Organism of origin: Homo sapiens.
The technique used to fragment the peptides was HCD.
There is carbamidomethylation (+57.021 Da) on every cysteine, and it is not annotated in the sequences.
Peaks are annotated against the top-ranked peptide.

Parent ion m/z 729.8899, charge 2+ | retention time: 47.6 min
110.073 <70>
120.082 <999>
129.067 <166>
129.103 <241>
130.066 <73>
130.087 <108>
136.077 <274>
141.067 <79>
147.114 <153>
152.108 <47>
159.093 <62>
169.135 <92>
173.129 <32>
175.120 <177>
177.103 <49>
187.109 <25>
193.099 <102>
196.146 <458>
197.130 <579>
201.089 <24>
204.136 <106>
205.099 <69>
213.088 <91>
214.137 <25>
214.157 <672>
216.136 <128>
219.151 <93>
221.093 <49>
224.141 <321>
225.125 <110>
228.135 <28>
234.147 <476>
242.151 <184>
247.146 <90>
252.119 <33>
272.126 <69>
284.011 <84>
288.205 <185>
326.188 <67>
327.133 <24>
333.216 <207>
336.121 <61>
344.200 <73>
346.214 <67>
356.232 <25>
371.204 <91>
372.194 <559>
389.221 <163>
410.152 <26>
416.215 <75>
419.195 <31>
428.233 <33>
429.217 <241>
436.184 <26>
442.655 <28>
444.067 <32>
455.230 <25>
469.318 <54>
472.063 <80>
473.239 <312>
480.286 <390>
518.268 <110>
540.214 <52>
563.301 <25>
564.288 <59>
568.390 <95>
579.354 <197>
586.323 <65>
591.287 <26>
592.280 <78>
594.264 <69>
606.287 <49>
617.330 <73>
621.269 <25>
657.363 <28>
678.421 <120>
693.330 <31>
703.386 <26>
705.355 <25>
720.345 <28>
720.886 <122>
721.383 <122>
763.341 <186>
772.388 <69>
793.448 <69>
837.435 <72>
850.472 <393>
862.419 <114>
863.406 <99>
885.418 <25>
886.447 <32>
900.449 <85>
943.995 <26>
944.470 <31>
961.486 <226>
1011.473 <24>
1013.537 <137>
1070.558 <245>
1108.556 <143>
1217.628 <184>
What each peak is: 120.082 [Imm-F]; 129.103 [y1-H2O]; 130.087 [y1-NH3]; 136.077 [Imm-Y]; 147.114 [y1]; 177.103 [int FG-CO]; 187.109 [int VS]; 193.099 [int GY-CO]; 205.099 [int FG]; 214.157 [a2]; 216.136 [y2-H2O]; 219.151 [int VF-CO]; 221.093 [int GY]; 224.141 [b2-H2O]; 225.125 [b2-NH3]; 234.147 [y2]; 242.151 [b2]; 247.146 [int VF]; 272.126 [int GDV]; 333.216 [y3]; 336.121 [int YGD]; 346.214 [int VVF]; 372.194 [b3-NH3]; 389.221 [b3]; 428.233 [b4-H2O]; 429.217 [b4-NH3]; 480.286 [y4]; 579.354 [y5]; 592.280 [b5-NH3]; 678.421 [y6]; 720.886 [parent-H2O 2+]; 721.383 [parent-NH3 2+]; 763.341 [b7-H2O]; 793.448 [y7]; 850.472 [y8]; 862.419 [b8-H2O]; 863.406 [b8-NH3]; 961.486 [b9-H2O]; 1013.537 [y9]; 1070.558 [y10]; 1108.556 [b10-H2O]; 1217.628 [y11]
Assignment: QLFGYGDVVFVSK
How sure: almost certain
Runners-up: none
Modifications: none
Formula: C70H103N15O19
Order not fixed by the main ion series: Q1-L2